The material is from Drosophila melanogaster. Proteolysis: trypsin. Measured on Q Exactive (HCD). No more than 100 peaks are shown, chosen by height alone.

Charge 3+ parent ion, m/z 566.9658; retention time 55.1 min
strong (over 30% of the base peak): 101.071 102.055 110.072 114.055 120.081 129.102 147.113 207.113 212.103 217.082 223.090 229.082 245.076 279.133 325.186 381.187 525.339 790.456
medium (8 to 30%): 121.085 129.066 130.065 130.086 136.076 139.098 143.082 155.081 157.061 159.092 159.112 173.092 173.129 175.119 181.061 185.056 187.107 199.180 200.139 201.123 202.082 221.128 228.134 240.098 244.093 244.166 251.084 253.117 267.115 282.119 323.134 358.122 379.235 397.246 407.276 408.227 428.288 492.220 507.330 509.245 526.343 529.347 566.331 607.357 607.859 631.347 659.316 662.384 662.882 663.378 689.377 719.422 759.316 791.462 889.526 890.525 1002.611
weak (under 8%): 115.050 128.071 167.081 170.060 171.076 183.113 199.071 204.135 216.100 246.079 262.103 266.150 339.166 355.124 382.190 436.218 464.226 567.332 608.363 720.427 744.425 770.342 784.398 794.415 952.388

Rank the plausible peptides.
  (+42.01)-ADEQPNLVAGHPPALK 99%

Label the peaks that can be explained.
101.071 is imm(Q), 102.055 is imm(E), 110.072 is imm(H), 114.055 is b(1), 129.102 is y(1)-18, 130.086 is y(1)-17, 147.113 is y(1), 228.134 is VAG internal, 229.082 is b(2), 266.150 is PPA internal, 325.186 is PNL internal, 358.122 is b(3), 379.235 is PPAL internal, 428.288 is y(4), 525.339 is y(5), 526.343 is y(5) M+1, 607.357 is y(12)(2+), 607.859 is y(12)(2+) M+1, 608.363 is y(12)(2+) M+2, 719.422 is y(7), 720.427 is y(7) M+1, 790.456 is y(8), 791.462 is y(8) M+1, 889.526 is y(9), 890.525 is y(9) M+1, 1002.611 is y(10)

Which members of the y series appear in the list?
y1, y4, y5, y7, y8, y9, y10 and y12.

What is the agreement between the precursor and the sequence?
Error in ppm: +1.1 (calculated m/z 566.9652).

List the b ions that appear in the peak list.
b1, b2 and b3.

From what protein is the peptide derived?
GEO09647p1 (BcDNA:RH17411, Q7JRC0), residues 2 to 17.